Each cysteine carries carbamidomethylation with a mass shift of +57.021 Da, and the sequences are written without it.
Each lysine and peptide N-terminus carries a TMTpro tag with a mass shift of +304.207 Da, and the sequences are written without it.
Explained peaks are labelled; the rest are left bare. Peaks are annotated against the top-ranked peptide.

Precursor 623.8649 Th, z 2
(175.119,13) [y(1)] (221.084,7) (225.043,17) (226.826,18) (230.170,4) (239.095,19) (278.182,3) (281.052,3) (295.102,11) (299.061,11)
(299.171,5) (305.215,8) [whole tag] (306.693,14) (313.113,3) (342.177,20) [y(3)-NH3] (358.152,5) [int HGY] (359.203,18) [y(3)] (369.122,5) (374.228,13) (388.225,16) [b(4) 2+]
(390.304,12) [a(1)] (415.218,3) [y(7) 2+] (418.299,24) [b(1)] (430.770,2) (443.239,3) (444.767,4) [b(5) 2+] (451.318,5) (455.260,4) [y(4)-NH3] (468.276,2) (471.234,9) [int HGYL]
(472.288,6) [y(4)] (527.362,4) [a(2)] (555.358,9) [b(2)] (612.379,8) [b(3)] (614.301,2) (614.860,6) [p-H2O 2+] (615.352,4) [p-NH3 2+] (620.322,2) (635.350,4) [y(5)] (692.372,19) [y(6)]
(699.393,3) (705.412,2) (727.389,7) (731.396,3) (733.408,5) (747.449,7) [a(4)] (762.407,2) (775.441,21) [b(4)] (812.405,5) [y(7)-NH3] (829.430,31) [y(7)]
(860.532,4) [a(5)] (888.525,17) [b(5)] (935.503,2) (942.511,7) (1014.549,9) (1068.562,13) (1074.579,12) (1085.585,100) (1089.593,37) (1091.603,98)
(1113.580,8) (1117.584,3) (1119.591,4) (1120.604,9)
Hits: {"LHGYLPSR": "99%"}
Mods: only the fixed ones; Monoisotopic mass: 1245.7154 Da; Mass error: -0.2 ppm; Backbone bonds with an ion: 6 of 7; Neutral mass: 1245.715 Da

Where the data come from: Proteolytic enzyme: trypsin. The mass spectrometer was Orbitrap Fusion Lumos.